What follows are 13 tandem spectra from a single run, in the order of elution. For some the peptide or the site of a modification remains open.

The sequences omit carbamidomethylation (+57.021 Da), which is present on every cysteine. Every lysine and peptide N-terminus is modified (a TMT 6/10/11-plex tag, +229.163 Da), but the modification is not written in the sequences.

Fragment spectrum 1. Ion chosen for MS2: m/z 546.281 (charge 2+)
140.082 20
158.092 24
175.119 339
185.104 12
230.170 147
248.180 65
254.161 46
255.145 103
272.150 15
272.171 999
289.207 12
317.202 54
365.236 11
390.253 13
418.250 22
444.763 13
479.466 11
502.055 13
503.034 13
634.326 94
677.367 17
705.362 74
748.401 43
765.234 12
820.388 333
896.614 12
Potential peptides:
* STESADPR: very high
Share of listed intensity explained: 90%
From protein: Target of Nesh-SH3 (ABI3BP, Q7Z7G0)
Residues: 922-929
Explained peaks: y2 272.171 | y1 175.119 | b6 820.388 | whole tag 230.170 | y2-NH3 255.145 | b4 634.326 | b5 705.362 | b1 317.202 | y2-H2O 254.161 | y1-NH3 158.092 | b2 418.250 | a5 677.367 | a2 390.253 | a1 289.207

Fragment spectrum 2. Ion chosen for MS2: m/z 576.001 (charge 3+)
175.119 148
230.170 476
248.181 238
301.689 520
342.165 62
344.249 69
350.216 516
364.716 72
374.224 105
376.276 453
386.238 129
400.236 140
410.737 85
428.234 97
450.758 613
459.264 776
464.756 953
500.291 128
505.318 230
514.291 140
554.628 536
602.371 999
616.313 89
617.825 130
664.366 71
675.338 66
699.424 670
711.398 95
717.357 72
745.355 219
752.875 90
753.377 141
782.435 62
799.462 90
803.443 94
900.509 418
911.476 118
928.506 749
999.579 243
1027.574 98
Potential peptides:
* RP[+15.9949]GTAAEVPPEK: moderate
Explained peaks: y3 602.371 | b7++ 464.756 | b7 928.506 | y4 699.424 | y3++ 301.689 | y4++ 350.216 | whole tag 230.170 | y1 376.276 | a7 900.509 | a8 999.579 | y2 505.318 | b8++ 514.291 | b6++ 400.236 | b7-NH3 911.476 | b8 1027.574 | b5-NH3 711.398 | b6 799.462 | b5++ 364.716 | b6-NH3 782.435

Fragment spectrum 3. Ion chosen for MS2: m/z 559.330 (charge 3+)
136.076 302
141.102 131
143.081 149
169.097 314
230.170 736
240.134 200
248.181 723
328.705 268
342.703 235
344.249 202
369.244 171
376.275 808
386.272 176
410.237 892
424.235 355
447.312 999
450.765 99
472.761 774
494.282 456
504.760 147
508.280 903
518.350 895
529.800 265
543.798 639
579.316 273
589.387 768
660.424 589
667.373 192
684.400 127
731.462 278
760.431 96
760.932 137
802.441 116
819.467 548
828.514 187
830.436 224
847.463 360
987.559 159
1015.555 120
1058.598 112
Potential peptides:
* RPGGSYPAAAAAK as its M+1 isotope: very high
Share of listed intensity explained: 76%
From protein: Latent-transforming growth factor beta-binding protein 2 (LTBP2, Q14767)
Residues: 55-67
Explained peaks: y2 447.312 | b8++ 508.280 | y3 518.350 | y1 376.275 | b7++ 472.761 | y4 589.387 | whole tag 230.170 | b9++ 543.798 | y5 660.424 | a6 819.467 | b6 847.463 | b6++ 424.235 | int(PA) 169.097 | Imm-Y 136.076 | y6 731.462 | b10++ 579.316 | b5++ 342.703 | b6-NH3 830.436 | int(PAA) 240.134 | b5-NH3 667.373 | y7 828.514 | b1 386.272 | a8 987.559 | int(AA) 143.081 | int(PA-CO) 141.102 | b5 684.400 | b8 1015.555

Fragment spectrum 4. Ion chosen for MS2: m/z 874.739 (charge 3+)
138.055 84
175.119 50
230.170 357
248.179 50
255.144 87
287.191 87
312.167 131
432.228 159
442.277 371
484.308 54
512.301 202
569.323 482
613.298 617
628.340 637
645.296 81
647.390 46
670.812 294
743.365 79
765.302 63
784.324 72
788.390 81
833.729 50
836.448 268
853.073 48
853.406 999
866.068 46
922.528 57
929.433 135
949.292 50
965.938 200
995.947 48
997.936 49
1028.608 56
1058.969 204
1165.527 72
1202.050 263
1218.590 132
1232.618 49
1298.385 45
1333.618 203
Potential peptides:
* GPQGPP[+15.9949]GPP[+15.9949]GDDGM[+15.9949]RGEDGEIGPR: very low
Explained peaks: parent-CH4SO+++ 853.406 | y6 628.340 | y12-CH4SO++ 613.298 | b4 569.323 | y4 442.277 | whole tag 230.170 | b7 836.448 | b12 1333.618 | b3 512.301 | y9 929.433 | b11 1218.590 | y3-NH3 312.167 | y2-NH3 255.144 | b1 287.191 | y12++ 645.296 | y7 743.365 | a3 484.308 | y1 175.119 | b18++ 997.936

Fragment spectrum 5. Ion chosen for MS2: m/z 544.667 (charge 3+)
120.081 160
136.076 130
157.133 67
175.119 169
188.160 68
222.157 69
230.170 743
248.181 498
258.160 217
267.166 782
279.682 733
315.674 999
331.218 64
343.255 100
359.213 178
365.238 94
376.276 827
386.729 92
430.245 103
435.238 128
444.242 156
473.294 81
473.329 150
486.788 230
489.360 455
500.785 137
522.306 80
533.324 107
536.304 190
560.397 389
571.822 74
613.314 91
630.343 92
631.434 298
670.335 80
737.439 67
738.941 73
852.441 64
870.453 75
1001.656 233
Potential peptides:
* ERDARTLLAK as its M+1 isotope: moderate
Explained peaks: b3++ 315.674 | y1 376.276 | whole tag 230.170 | y3 560.397 | b2++ 258.160 | b7++ 536.304 | b1 359.213 | b3 630.343 | b3-NH3 613.314 | a1 331.218

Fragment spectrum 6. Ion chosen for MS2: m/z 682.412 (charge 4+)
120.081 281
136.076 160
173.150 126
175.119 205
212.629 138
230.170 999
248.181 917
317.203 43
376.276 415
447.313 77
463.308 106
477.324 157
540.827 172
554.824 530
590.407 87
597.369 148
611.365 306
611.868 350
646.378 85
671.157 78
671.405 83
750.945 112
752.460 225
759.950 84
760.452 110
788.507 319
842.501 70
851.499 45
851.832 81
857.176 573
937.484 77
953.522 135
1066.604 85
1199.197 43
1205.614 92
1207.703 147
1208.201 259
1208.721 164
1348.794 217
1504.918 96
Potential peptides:
* GSTFKEIPVTVYRPTLTK as its M+2 isotope: high
Share of listed intensity explained: 50%
From protein: Isoform 3 of Periostin (POSTN, Q15063-3)
Residues: 658-675
Explained peaks: whole tag 230.170 | b6++ 554.824 | y1 376.276 | b7++ iso1 611.868 | y5 788.507 | b7++ 611.365 | Imm-F 120.081 | y11++ 752.460 | Imm-Y 136.076 | y2 477.324 | b10-H2O++ 750.945 | b10++ iso1 760.452 | y3 590.407 | b13+++ 646.378 | b10++ 759.950

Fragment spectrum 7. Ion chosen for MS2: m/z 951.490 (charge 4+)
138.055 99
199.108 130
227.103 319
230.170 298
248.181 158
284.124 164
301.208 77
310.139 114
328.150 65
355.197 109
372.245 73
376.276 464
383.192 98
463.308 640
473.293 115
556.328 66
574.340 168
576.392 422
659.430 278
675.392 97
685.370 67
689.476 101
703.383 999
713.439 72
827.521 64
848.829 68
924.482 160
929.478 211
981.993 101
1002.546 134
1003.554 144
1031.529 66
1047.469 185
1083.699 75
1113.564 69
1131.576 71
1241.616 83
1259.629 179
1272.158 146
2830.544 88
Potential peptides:
* AATTEPETTQPEGVVVN[+0.9840]GREEEQTAEEILSK as its M+1 isotope: high
Share of listed intensity explained: 79%
From protein: Beta-adducin (ADD2, P35612)
Residues: 634-664
Explained peaks: b5 703.383 | y2 463.308 | y1 376.276 | y3 576.392 | int(EP) 227.103 | whole tag 230.170 | b7 929.478 | b10 1259.629 | b4 574.340 | int(PEG) 284.124 | y14++ 924.482 | y21++ 1272.158 | int(EP-CO) 199.108 | b3 473.293 | int(TEP-H2O) 310.139 | y4 689.476 | y15++ 981.993 | int(PEGV) 383.192 | a5 675.392 | b10-H2O 1241.616 | b1 301.208 | b2 372.245 | b9 1131.576 | b9-H2O 1113.564 | b5-H2O 685.370 | y16++ 1031.529 | b4-H2O 556.328 | int(TEP) 328.150

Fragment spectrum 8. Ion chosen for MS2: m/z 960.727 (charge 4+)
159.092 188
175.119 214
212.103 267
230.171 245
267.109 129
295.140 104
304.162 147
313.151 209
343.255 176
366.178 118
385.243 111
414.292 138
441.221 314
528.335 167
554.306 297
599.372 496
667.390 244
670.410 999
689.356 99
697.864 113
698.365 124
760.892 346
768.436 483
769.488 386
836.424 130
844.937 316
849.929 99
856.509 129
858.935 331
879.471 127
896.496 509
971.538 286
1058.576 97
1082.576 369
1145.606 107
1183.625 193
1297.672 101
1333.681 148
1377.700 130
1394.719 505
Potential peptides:
* IAGGAAVSDSSSTSM[+15.9949]NVYSLSVDPNTWQTLLHER as its M+1 isotope: high
Share of listed intensity explained: 81%
From protein: Gasdermin-D (GSDMD, P57764)
Residues: 104-137
Explained peaks: b6 670.410 | y7 896.496 | y11 1394.719 | b5 599.372 | y6 768.436 | y8 1082.576 | y3 441.221 | y4 554.306 | b9 971.538 | int(PN) 212.103 | whole tag 230.171 | y5 667.390 | y1 175.119 | int(PNT) 313.151 | y9 1183.625 | Imm-W 159.092 | b1 343.255 | b4 528.335 | b13 1333.681 | y2 304.162 | b2 414.292 | y11-NH3 1377.700 | int(HE) 267.109 | b8 856.509 | y7-NH3 879.471 | y11++ iso1 698.365 | y11++ 697.864 | b11 1145.606 | int(PNT-H2O) 295.140 | y10 1297.672 | y11-NH3++ 689.356 | b10 1058.576

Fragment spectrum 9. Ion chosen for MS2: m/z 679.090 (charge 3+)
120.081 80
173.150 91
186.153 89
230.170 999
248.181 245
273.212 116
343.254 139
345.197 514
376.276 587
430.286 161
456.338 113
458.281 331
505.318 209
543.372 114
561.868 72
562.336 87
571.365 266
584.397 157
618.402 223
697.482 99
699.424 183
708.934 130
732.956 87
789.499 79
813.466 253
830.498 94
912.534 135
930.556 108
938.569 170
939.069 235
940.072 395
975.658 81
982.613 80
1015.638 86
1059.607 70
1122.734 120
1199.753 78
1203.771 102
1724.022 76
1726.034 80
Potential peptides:
* DILQNVFKLEK as its M+1 isotope: very high
Share of listed intensity explained: 62%
From protein: ATP-dependent DNA helicase Q1 (RECQL, P46063)
Residues: 81-91
Explained peaks: whole tag 230.170 | y1 376.276 | b1 345.197 | b2 458.281 | b3 571.365 | b5 813.466 | y3 618.402 | y2 505.318 | b4 699.424 | a2 430.286 | b6 912.534 | b8++ 708.934 | y5 1122.734 | a3 543.372 | y4 975.658 | Imm-F 120.081 | y5++ 561.868 | b7 1059.607

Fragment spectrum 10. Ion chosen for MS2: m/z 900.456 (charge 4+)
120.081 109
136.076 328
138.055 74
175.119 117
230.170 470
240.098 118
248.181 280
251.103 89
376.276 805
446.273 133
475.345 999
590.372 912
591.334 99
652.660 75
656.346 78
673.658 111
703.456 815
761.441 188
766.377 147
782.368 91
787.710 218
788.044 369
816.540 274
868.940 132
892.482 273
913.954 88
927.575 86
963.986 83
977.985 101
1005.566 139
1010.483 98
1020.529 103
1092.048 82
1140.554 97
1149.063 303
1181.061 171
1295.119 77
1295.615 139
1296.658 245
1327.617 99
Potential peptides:
* EREM[+15.9949]AEIRDQMQQQLNDYEQLLDVK as its M+2 isotope: very low
* EREM[+15.9949]AEIRDQMQQQ[+0.9840]LNDYEQLLDVK as its M+1 isotope: very low
* EREM[+15.9949]AEIRDQMQ[+0.9840]QQLNDYEQLLDVK as its M+1 isotope: very low
* EREM[+15.9949]AEIRDQMQQ[+0.9840]QLNDYEQLLDVK as its M+1 isotope: very low
Explained peaks, taking the likeliest candidate: y2 475.345 | y3 590.372 | y4 703.456 | y1 376.276 | whole tag 230.170 | b17+++ iso1 788.044 | Imm-Y 136.076 | y5 816.540 | b17+++ 787.710 | b17++ 1181.061 | b14+++ 673.658 | y6-NH3 927.575

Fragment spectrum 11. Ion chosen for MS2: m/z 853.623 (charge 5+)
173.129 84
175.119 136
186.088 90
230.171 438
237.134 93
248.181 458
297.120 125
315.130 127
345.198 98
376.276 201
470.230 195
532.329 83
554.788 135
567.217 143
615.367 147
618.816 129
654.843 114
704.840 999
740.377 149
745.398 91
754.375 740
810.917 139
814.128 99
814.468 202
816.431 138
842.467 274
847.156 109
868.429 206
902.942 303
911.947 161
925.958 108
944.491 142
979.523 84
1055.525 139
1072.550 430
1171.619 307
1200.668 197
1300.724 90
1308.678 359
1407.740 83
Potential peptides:
* DLGMM[+15.9949]IHEQGDVIDSIEANVENAEVHVQQANQQLSR as its M+1 isotope: low
* DLGM[+15.9949]MIHEQGDVIDSIEANVENAEVHVQQANQQLSR as its M+1 isotope: low
From protein: Syntaxin-7 (STX7, O15400)
Residues: 191-226
Explained peaks, taking the likeliest candidate: whole tag 230.171 | y9 1072.550 | y11 1308.678 | y10 1171.619 | b6-CH4SO 842.467 | y8 944.491 | y9-NH3 1055.525 | y7 816.431 | y1 175.119 | int(EQG) 315.130 | int(EQG-H2O) 297.120 | y11++ 654.843 | y16++ 925.958 | b1 345.198 | y6 745.398 | b7-CH4SO 979.523 | y12 1407.740

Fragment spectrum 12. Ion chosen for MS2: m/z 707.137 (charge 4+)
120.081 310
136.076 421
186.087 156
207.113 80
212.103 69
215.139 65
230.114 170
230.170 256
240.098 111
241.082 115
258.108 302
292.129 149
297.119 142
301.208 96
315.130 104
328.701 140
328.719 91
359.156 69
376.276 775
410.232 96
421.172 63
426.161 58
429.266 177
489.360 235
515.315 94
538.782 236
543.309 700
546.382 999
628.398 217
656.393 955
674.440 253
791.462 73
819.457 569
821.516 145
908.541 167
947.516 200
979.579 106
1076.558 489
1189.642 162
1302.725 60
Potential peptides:
* AQNLYQELLTQEGQASFQGLK as its M+1 isotope: very high
Share of listed intensity explained: 92%
From protein: Apolipoprotein B-100 (APOB, P04114)
Residues: 4148-4168
Explained peaks: y3 546.382 | b4 656.393 | y1 376.276 | b3 543.309 | b5 819.457 | b7 1076.558 | Imm-Y 136.076 | Imm-F 120.081 | int(QE) 258.108 | whole tag 230.170 | y4 674.440 | y2 489.360 | a4 628.398 | b6 947.516 | b2 429.266 | int(TQ) 230.114 | y6 908.541 | b8 1189.642 | int(GQ) 186.087 | int(YQ) 292.129 | y5 821.516 | int(QEG-H2O) 297.119 | int(QE-H2O) 240.098 | y7 979.579 | int(QEG) 315.130 | b1 301.208 | a3 515.315 | a5 791.462 | int(TQ-H2O) 212.103 | int(TQE) 359.156 | int(LT) 215.139 | int(YQE) 421.172 | b9 1302.725

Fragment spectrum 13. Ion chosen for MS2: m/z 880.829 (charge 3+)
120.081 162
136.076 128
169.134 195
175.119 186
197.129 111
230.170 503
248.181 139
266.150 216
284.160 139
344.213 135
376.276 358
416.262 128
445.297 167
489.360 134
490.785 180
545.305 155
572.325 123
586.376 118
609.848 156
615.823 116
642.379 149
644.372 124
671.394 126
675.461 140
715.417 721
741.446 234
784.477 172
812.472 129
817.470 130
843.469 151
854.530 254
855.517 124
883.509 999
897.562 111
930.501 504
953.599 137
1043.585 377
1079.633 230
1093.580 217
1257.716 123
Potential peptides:
* NVEVLIYVFDVESRELEK as its M+1 isotope: high
Share of listed intensity explained: 23%
Explained peaks: whole tag 230.170 | y1 376.276 | b5 784.477 | Imm-F 120.081 | y8++ 609.848 | b1 344.213 | Imm-Y 136.076 | b4 671.394 | b3 572.325 | b6 897.562

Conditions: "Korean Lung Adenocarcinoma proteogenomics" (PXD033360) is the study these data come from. Sample origin: Homo sapiens. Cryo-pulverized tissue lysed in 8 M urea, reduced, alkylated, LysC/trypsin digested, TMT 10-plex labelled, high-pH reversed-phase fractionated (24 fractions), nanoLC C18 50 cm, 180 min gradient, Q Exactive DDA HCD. Recorded for this sample: material: lung tissue; clinical group: never-smoker lung adenocarcinoma without EGFR or ALK alteration; extract: tryptic peptides, high-pH reversed-phase fraction, global proteome; fraction: 1. The protease used was trypsin. Instrument: Q Exactive, HCD.